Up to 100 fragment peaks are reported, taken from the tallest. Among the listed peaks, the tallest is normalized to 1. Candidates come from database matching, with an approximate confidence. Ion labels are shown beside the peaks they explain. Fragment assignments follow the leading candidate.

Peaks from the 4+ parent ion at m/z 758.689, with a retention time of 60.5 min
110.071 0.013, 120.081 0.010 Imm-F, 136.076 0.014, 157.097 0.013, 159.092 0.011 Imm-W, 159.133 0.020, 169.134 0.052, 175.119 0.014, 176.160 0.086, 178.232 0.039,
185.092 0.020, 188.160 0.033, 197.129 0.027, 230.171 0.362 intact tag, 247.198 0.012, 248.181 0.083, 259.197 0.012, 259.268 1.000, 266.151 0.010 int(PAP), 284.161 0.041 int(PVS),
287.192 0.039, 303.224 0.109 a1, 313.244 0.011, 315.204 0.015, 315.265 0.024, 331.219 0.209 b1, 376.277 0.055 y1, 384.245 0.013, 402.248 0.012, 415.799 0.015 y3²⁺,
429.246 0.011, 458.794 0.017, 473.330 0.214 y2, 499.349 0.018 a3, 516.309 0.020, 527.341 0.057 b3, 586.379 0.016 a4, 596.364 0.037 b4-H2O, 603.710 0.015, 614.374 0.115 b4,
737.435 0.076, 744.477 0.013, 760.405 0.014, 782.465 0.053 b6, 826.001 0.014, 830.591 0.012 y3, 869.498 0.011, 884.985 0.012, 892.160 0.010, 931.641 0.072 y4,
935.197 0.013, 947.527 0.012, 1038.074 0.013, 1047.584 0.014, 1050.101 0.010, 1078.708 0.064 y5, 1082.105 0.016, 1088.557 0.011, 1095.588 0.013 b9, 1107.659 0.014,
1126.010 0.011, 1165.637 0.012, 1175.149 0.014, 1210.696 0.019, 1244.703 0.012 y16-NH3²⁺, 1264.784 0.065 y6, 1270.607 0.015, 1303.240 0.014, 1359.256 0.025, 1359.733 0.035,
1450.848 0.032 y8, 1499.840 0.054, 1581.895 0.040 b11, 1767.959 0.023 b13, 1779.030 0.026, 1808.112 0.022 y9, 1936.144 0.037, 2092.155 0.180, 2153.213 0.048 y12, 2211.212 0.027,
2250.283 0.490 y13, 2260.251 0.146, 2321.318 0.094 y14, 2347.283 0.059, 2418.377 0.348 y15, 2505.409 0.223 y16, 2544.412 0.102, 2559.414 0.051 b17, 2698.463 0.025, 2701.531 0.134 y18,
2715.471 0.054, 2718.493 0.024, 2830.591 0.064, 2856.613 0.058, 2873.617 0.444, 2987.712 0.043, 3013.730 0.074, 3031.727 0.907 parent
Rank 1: (+229.16)-TPVSPAPSEEK(+229.16)GEWFTK(+229.16)PK(+229.16)
Confidence: 0.99
PTMs: a TMT 6/10/11-plex tag on the N-terminus, a TMT 6/10/11-plex tag on K11, a TMT 6/10/11-plex tag on K17 and a TMT 6/10/11-plex tag on K19; Molecular formula: C129[13C]16H227N27[15N]4O38; Monoisotopic mass: 3030.7201 Da; Share of listed intensity explained: 54%; Bond coverage: 15 of 18; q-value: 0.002; Precursor neutral mass: 3030.727 Da

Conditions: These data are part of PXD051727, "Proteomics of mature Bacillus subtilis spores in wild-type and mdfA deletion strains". Sample organism: Bacillus subtilis PY79. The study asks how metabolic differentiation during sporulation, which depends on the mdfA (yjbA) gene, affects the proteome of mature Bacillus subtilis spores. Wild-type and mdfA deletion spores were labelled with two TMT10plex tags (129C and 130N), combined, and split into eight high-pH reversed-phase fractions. Sample conditions: strain: PY79; material: mature spores; extract: high pH reversed-phase peptide fraction; fraction: 6. Digestion protease: trypsin. The experiment used Orbitrap Fusion as its mass spectrometer.